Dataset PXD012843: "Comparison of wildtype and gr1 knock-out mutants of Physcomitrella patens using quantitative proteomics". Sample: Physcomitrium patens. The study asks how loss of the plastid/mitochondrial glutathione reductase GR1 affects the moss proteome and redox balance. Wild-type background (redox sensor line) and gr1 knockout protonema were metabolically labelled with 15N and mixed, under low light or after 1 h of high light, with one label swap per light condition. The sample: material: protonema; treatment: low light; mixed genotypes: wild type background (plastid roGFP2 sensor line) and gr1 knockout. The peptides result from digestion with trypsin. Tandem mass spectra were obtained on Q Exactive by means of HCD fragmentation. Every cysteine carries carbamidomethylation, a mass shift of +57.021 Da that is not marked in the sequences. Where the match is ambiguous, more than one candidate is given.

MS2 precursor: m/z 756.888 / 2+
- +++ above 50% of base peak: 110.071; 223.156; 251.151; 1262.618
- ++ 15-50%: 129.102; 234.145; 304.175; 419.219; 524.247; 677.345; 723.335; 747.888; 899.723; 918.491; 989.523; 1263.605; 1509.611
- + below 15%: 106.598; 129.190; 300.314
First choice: HLASDAGAIGDGTISK (0.90)
Modified residues: none; Theoretical neutral mass: 1511.7580 Da; Explained intensity: 80%; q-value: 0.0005; Measured neutral mass: 1511.761 Da
Peak identities:
* 234.145 = y2
* 677.345 = y7
* 918.491 = y10
* 989.523 = y11
* 1262.618 = y14
* 251.151 = b2
* 524.247 = b5
* 723.335 = b8
* 129.102 = y1-H2O
* 304.175 = b3-H2O
* 223.156 = a2
* 747.888 = p-H2O++
* 110.071 = imm(H)